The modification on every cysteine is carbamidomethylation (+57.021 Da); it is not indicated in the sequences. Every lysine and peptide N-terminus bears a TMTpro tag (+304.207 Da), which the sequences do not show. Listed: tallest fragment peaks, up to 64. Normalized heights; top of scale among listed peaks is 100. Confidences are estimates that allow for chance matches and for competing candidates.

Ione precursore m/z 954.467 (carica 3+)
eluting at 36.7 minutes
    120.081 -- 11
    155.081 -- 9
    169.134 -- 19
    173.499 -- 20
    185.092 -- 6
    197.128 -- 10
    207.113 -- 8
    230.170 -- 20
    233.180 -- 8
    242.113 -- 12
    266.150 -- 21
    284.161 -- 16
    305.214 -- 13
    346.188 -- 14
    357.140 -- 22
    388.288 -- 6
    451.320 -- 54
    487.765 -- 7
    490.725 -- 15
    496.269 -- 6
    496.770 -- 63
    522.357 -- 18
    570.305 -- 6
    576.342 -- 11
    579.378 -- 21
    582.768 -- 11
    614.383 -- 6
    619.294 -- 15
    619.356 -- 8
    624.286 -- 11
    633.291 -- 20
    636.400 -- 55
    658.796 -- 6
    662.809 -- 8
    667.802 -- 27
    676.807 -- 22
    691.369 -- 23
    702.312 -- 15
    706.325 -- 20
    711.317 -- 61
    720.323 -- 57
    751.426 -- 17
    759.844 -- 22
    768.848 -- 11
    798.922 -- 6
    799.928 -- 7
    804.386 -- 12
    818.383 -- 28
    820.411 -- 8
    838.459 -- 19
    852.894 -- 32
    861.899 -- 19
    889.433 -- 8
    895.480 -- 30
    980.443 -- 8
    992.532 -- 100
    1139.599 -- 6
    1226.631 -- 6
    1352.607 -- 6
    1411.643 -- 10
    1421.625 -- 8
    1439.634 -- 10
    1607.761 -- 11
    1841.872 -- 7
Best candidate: RDDECPSTSSPVSFPGSDGGAK
Match confidence: 0.99
Modified residues: only the fixed ones
Monoisotopic mass: 2860.3794 Da
Measured neutral mass: 2860.379 Da
Annotated peaks: 120.081 imm F; 155.081 internal-PG; 169.134 internal-PV-CO; 185.092 internal-PS; 197.128 internal-PV; 242.113 internal-PGS; 266.150 internal-SPV-H2O; 284.161 internal-SPV; 305.214 intact tag; 346.188 b3++; 357.140 internal-PGSD; 451.320 y1+; 487.765 y8-H2O++; 490.725 b5++; 496.770 y8++; 522.357 y2+; 570.305 y9++; 576.342 b2+; 579.378 y3+; 582.768 b7++; 624.286 b8-H2O++; 633.291 b8++; 636.400 y4+; 667.802 b9-H2O++; 676.807 b9++; 691.369 b3+; 711.317 b10-H2O++; 720.323 b10++; 751.426 y5+; 759.844 b11-H2O++; 768.848 b11++; 818.383 b12++; 820.411 b4+; 838.459 y6+; 852.894 b13-H2O++; 861.899 b13++; 895.480 y7+; 980.443 b5+; 992.532 y8+; 1139.599 y9+; 1226.631 y10+; 1352.607 b9+; 1411.643 a10+; 1421.625 b10-H2O+; 1439.634 b10+

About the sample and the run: Sampled organism(s): Rattus norvegicus. Enzyme: trypsin. Mass spectrometer: Orbitrap Fusion. Fragmentation method: HCD.